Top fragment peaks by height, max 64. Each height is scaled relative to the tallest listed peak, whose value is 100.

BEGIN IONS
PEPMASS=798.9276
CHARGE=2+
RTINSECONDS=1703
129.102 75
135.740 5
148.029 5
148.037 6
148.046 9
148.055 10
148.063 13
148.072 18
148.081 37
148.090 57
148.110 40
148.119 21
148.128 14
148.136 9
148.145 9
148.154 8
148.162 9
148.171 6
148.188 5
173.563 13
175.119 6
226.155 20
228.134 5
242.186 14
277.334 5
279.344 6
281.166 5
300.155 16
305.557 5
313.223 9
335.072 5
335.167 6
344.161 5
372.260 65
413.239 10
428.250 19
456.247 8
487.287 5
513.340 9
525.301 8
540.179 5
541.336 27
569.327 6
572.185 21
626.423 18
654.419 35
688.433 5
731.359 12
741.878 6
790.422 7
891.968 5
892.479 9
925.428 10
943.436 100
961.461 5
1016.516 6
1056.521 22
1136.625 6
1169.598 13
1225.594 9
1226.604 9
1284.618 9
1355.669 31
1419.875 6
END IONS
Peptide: IKADLIPDEDDPKK, probability 99%
PTMs: none
Calculated monoisotopic mass: 1595.8407 Da
Precursor mass error: -0.0 ppm
Explained intensity: 54%
Bond coverage: 8 of 13
Order not fixed by the main ion series: I1-K2, P7-D8, E9-D10, P12-K14
What each peak is: 129.102 -> y1-H2O, 242.186 -> b2, 300.155 -> ADL internal, 313.223 -> b3, 372.260 -> y3, 413.239 -> ADLI internal, 428.250 -> b4, 487.287 -> y4, 513.340 -> a5, 541.336 -> b5, 572.185 -> PDEDD internal, 626.423 -> a6, 654.419 -> b6, 731.359 -> y6, 790.422 -> parent-NH3^2, 925.428 -> y8-H2O, 943.436 -> y8, 1056.521 -> y9, 1169.598 -> y10, 1225.594 -> b11, 1226.604 -> b11+i, 1355.669 -> y12

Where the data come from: The digesting enzyme was trypsin. The experiment used Orbitrap Fusion as its mass spectrometer.